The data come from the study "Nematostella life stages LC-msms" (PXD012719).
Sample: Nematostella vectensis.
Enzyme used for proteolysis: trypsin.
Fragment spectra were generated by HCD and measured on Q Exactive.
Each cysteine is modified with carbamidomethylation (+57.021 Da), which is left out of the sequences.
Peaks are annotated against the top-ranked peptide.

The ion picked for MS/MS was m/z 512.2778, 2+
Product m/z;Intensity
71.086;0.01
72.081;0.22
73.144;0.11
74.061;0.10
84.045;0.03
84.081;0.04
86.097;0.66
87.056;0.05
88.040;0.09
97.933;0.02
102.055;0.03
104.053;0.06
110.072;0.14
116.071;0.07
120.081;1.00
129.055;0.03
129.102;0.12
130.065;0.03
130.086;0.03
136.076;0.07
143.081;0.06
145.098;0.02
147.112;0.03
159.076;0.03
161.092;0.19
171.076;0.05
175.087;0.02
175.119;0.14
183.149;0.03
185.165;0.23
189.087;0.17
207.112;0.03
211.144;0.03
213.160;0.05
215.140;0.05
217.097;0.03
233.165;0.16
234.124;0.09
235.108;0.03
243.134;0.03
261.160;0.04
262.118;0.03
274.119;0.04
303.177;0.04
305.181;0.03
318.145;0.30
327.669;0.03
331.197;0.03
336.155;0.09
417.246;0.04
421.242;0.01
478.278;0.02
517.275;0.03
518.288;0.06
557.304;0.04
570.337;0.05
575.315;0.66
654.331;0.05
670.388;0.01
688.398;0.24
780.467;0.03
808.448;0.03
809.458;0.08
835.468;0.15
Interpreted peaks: y1 = 175.119, y3 = 417.246, y4 = 518.288, y5 = 575.315, y6 = 688.398, y7 = 835.468, b2 = 189.087, b3 = 336.155, y5-H2O = 557.304, y6-H2O = 670.388, b2-H2O = 171.076, b3-H2O = 318.145, a1 = 74.061, a2 = 161.092, internal GT = 159.076, internal SF-CO = 207.112, internal TL = 215.140, internal SF-H2O = 217.097, internal FI-CO = 233.165, internal SF = 235.108, internal LE = 243.134, internal FI = 261.160, imm. E-H2O = 84.045, imm. L/I = 86.097, imm. E = 102.055, imm. F = 120.081
Best candidate: TSFIGTLER 99%
PTMs: none
Matched intensity: 67%
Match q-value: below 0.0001
Protein's organism: Nematostella vectensis
Neutral mass: 1022.541 Da